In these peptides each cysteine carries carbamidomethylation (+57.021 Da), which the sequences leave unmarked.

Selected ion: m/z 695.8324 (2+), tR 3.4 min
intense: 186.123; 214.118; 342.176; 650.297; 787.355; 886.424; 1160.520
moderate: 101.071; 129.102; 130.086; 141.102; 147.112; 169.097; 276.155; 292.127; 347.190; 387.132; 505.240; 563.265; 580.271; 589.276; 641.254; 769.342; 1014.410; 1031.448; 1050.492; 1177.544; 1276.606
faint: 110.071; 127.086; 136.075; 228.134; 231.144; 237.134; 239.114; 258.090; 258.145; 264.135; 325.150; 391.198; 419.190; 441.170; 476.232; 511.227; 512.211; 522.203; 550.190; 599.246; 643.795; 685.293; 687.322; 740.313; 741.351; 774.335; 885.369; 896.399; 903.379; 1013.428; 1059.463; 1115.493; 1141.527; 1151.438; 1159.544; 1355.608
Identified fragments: {"147.11": "y1 +K", "276.16": "y2 +E", "347.19": "y3 +A", "476.23": "y4 +E", "563.27": "y5 +S", "650.30": "y6 +S", "787.36": "y7 +H", "886.42": "y8 +V", "1177.54": "y10 +QY", "589.28": "y10++", "1276.61": "y11 +V", "214.12": "b2 +NV", "342.18": "b3 +Q", "505.24": "b4 +Y", "129.10": "y1-H2O", "130.09": "y1-NH3", "258.15": "y2-H2O", "769.34": "y7-H2O", "1159.54": "y10-H2O", "1160.52": "y10-NH3", "580.27": "y10-H2O++", "325.15": "b3-NH3", "186.12": "a2", "687.32": "precursor-NH3++", "228.13": "internal VQ", "237.13": "internal VH", "264.14": "internal QY-CO", "292.13": "internal QY", "391.20": "internal VQY", "441.17": "internal HSSE", "101.07": "imm. Q", "110.07": "imm. H", "136.08": "imm. Y"}
Proposed peptide: NVQYVHSSEAEK (confidence 0.99)
Modified residues: none
Elemental formula: C59H91N17O22
Intensity explained: 77%
Bonds covered: 11 of 11
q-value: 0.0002
Residues whose order the peaks leave open: none

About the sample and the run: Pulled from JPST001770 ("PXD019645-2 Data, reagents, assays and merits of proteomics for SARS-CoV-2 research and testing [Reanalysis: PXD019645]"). Proteolytic enzyme: trypsin. For these measurements the instrument was Orbitrap Fusion Lumos.